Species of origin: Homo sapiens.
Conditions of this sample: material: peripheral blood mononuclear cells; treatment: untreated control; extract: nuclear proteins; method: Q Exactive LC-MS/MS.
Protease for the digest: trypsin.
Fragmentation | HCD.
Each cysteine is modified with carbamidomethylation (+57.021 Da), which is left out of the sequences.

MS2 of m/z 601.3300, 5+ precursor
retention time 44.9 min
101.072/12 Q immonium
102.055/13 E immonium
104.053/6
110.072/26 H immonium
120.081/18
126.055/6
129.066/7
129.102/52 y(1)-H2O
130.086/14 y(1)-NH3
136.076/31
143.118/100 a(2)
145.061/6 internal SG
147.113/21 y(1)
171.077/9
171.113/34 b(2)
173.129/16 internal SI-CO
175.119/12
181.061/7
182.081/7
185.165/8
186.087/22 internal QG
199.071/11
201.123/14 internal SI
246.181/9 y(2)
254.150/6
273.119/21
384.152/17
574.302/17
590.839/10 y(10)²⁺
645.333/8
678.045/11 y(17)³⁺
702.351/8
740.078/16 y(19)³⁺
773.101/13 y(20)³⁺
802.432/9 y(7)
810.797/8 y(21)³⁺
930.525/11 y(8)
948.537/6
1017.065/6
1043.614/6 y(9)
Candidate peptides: {"AVESGQ[+0.9840]LVSVHEKESIKHLKEEQGLVK": "65%", "AVESGQLVSVHEKESIKHLKEEQGLVK picked at isotope +1": "25%"}
Protein match: rRNA-processing protein UTP23 homolog (UTP23, Q9BRU9); Precursor neutral mass: 3001.614 Da